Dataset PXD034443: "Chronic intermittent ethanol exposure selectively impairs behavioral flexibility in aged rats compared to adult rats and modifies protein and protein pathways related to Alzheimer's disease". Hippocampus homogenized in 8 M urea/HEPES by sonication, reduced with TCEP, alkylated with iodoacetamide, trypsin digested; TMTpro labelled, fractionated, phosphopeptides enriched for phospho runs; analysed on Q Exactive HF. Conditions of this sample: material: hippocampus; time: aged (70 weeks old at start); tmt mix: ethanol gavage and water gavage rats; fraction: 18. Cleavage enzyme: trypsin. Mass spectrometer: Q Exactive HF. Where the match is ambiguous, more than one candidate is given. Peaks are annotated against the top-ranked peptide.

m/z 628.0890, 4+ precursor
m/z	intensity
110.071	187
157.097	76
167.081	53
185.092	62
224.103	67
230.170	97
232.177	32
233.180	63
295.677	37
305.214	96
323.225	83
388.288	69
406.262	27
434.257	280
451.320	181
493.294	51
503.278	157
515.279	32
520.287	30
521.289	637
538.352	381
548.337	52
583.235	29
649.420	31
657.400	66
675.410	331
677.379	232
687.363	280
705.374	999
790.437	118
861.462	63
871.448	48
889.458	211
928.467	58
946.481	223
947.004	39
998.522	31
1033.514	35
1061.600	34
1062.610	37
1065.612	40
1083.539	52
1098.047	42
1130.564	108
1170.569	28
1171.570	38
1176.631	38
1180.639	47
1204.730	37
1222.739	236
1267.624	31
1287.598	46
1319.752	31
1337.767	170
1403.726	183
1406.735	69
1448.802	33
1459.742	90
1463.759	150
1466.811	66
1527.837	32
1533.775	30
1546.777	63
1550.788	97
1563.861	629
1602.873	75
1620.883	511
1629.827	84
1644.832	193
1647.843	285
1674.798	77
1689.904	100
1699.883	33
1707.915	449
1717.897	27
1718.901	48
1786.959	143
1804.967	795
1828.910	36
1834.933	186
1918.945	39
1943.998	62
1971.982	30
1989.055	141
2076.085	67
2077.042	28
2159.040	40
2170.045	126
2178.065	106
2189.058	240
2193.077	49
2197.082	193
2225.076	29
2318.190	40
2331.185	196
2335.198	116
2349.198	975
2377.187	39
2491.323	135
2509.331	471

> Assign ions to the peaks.
451.32: y1 +K(+304.21) | 538.35: y2 +S | 675.41: y3 +H | 790.44: y4 +N(+0.98) | 1222.74: y5 +K(+304.21) | 1337.77: y6 +D | 1466.81: y7 +E | 1563.86: y8 +P | 1620.88: y9 +G | 1707.92: y10 +S | 1804.97: y11 +P | 1989.06: y13 +PS | 2076.09: y14 +S | 434.26: b1 +(+304.21)-E | 521.29: b2 +S | 705.37: b4 +PS | 889.46: b6 +PS | 946.48: b7 +G | 1287.60: b10 +PED | 1834.93: b12 +K(+304.21)N(+0.98) | 1971.98: b13 +H | 657.40: y3-H2O | 1204.73: y5-H2O | 1319.75: y6-H2O | 1448.80: y7-H2O | 1602.87: y9-H2O | 1689.90: y10-H2O | 1786.96: y11-H2O | 503.28: b2-H2O | 687.36: b4-H2O | 871.45: b6-H2O | 928.47: b7-H2O | 406.26: a1 | 493.29: a2 | 677.38: a4 | 861.46: a6 | 1944.00: a13 | 2509.33: p | 157.10: internal-SP-CO | 167.08: internal-SP-H2O | 185.09: internal-SP | 548.34: internal-DK(+304.21) | 583.24: internal-PSGPED | 110.07: immonium H | 305.21: intact tag

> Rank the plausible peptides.
(+304.21)-ESPSPSGPEDK(+304.21)N(+0.98)HSK(+304.21)
Confidence in the match: 99%

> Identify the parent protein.
MAP7 domain-containing protein 1 (Map7d1, A0A8I5ZM56), residues 516 to 530.

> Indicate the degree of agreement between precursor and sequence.
Error in ppm: -0.4 (calculated m/z 628.0892).

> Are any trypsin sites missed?
After K11; 1 in total.